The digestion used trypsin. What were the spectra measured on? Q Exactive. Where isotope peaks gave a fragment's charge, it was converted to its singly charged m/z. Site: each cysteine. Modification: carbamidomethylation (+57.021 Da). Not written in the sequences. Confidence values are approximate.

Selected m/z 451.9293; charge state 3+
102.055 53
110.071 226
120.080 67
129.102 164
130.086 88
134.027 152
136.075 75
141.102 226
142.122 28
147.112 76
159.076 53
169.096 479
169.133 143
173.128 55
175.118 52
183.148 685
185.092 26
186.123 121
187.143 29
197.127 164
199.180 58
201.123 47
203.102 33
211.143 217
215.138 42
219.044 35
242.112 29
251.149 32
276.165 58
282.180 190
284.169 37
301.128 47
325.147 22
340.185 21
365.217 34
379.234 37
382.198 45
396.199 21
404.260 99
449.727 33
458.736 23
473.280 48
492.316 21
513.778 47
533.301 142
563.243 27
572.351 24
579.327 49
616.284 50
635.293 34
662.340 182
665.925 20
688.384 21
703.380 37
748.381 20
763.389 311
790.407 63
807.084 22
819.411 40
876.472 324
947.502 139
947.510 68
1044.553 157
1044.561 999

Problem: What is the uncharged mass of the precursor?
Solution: (m/z − 1.00728) × 3 = 1352.766 Da.

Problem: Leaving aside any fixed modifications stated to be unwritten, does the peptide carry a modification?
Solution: No, none to report.

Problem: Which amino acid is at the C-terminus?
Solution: Lysine, written K.

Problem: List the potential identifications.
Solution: VPLPALTEETRK, confident, 99%

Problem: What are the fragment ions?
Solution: 102.055 is E immonium | 129.102 is y1-H2O+ | 130.086 is y1-NH3+ | 147.112 is y1+ | 169.133 is a2+ | 197.127 is b2+ | 282.180 is int LPA | 379.234 is int PLPA | 382.198 is y6++ | 404.260 is y3+ | 492.316 is int PLPAL | 513.778 is y9-H2O++ | 533.301 is y4+ | 579.327 is y10++ | 662.340 is y5+ | 763.389 is y6+ | 876.472 is y7+ | 947.510 is y8+ | 1044.561 is y9+

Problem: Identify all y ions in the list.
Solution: y1, y3, y4, y5, y6, y7, y8, y9 and y10.

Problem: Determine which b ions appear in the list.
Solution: b2.

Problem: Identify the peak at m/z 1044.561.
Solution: m/z 1044.561 represents y9+, namely the last 9 residues (PALTEETRK), charge 1+.

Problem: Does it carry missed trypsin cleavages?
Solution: 1, namely after R11.